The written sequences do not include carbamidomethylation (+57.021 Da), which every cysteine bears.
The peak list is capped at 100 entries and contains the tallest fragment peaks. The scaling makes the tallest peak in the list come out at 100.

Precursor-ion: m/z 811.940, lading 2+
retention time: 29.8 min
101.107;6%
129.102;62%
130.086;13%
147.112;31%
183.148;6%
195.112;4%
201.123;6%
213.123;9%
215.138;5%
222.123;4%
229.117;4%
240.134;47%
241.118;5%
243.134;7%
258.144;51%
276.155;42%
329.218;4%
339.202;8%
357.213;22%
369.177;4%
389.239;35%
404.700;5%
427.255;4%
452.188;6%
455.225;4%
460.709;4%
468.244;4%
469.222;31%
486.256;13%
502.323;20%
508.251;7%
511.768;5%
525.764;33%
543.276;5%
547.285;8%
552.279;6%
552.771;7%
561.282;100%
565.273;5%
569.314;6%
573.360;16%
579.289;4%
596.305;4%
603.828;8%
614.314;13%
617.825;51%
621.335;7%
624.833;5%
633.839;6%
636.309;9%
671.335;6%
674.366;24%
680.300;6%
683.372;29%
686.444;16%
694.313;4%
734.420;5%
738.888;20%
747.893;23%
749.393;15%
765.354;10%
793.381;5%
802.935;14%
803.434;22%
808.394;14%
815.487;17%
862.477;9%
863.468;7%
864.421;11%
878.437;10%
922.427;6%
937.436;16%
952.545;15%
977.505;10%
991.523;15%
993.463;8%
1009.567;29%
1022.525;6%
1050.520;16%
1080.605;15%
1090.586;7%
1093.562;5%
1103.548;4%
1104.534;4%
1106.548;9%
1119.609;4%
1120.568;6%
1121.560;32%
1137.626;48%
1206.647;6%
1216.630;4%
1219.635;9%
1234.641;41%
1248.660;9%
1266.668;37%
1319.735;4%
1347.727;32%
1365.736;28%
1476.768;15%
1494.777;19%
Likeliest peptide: KEVEGAGHELALLEK, 0.99
Mods: none
Elemental formula: C71H119N19O24
Bonds covered: 14 of 14
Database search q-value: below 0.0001
Measured neutral mass: 1621.865 Da
Ion assignments:
m/z 101.11: a1
m/z 129.10: y1-H2O
m/z 130.09: y1-NH3
m/z 147.11: y1
m/z 201.12: int. EV-CO
m/z 215.14: int. EL-CO
m/z 229.12: int. EV
m/z 240.13: b2-H2O
m/z 241.12: b2-NH3
m/z 243.13: int. EL
m/z 258.14: b2
m/z 276.16: y2
m/z 329.22: a3
m/z 339.20: b3-H2O
m/z 357.21: b3
m/z 389.24: y3
m/z 404.70: b8++
m/z 427.26: int. ELAL
m/z 460.71: b9-NH3++
m/z 468.24: b4-H2O
m/z 469.22: b9++
m/z 486.26: b4
m/z 502.32: y4
m/z 525.76: b10++
m/z 543.28: b5
m/z 552.28: b11-H2O++
m/z 552.77: b11-NH3++
m/z 561.28: b11++
m/z 569.31: y11++
m/z 573.36: y5
m/z 596.31: b6-H2O
m/z 614.31: b6
m/z 617.83: b12++
m/z 624.83: y12-H2O++
m/z 633.84: y12++
m/z 671.34: b7
m/z 674.37: b13++
m/z 683.37: y13++
m/z 686.44: y6
m/z 738.89: b14++
m/z 747.89: y14++
m/z 802.94: precursor-H2O++
m/z 803.43: precursor-NH3++
m/z 808.39: b8
m/z 815.49: y7
m/z 937.44: b9
m/z 952.55: y8
m/z 1009.57: y9
m/z 1022.53: a10
m/z 1050.52: b10
m/z 1080.61: y10
m/z 1093.56: a11
m/z 1103.55: b11-H2O
m/z 1104.53: b11-NH3
m/z 1119.61: y11-H2O
m/z 1121.56: b11
m/z 1137.63: y11
m/z 1206.65: a12
m/z 1216.63: b12-H2O
m/z 1234.64: b12
m/z 1248.66: y12-H2O
m/z 1266.67: y12
m/z 1319.74: a13
m/z 1347.73: b13
m/z 1365.74: y13
m/z 1476.77: b14
m/z 1494.78: y14

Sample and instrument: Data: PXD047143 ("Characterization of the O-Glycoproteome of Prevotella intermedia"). The sample is from Prevotella intermedia ATCC 25611 = DSM 20706. Sample details: strain: ATCC 25611. Digestion: trypsin. What were the spectra measured on? Orbitrap Fusion Lumos.